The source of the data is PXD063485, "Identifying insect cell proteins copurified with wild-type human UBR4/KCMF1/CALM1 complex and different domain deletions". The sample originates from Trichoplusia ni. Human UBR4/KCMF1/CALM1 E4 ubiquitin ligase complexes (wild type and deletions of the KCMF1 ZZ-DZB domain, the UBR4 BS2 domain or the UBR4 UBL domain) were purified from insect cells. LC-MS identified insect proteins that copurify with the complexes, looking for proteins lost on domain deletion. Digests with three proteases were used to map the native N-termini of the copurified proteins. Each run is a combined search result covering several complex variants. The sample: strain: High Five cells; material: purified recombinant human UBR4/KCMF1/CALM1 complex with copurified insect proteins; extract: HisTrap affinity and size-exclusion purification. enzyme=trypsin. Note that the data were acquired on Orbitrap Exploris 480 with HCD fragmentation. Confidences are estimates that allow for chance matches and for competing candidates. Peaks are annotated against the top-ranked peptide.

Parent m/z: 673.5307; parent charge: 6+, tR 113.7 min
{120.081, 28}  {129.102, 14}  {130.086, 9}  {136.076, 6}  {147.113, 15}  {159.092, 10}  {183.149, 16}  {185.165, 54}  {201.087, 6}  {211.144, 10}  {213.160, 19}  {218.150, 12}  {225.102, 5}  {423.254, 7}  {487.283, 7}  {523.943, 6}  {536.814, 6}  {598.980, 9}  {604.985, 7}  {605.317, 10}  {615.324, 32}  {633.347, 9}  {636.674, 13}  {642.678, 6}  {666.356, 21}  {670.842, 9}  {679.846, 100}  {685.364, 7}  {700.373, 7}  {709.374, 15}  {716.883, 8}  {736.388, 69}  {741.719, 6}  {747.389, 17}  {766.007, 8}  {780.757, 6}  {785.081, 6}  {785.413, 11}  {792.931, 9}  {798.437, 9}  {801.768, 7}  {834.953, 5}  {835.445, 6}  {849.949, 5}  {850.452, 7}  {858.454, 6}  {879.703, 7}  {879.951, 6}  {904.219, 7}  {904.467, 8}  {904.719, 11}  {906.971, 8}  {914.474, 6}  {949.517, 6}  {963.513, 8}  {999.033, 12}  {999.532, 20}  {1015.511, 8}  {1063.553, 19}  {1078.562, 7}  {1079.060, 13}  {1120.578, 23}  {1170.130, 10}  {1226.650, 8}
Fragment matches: y1 +K 147.113, y2 +A 218.150, y11^2 615.324, y12^2 +E 679.846, y13^2 +L 736.388, y14^2 +L 792.931, y15^2 +N 849.949, y16^2 +E 914.474, y19^3 +SLA 700.373, y20^2 +G 1078.562, b2 +VI 213.160, b23^2 1226.650, y1-H2O 129.102, y1-NH3 130.086, y12-H2O^2 670.842, a2 185.165, IP-CO internal 183.149, AE internal 201.087, IP internal 211.144, y15^2 isotope 850.452, y20^2 isotope 1079.060
Plausible peptides:
1) VIPIVHRLEQVSSGEHVGSLAENLLEALRSQPQC[Carbamidomethyl]AAK (90%)
Calculated monoisotopic mass: 4035.1324 Da | Error: +2.0 ppm | Share of listed intensity explained: 50% | Source protein: Protein purity of essence (LOC113494523, A0A7E5VK81) | Organism: Trichoplusia ni | Observed mass: 4035.141 Da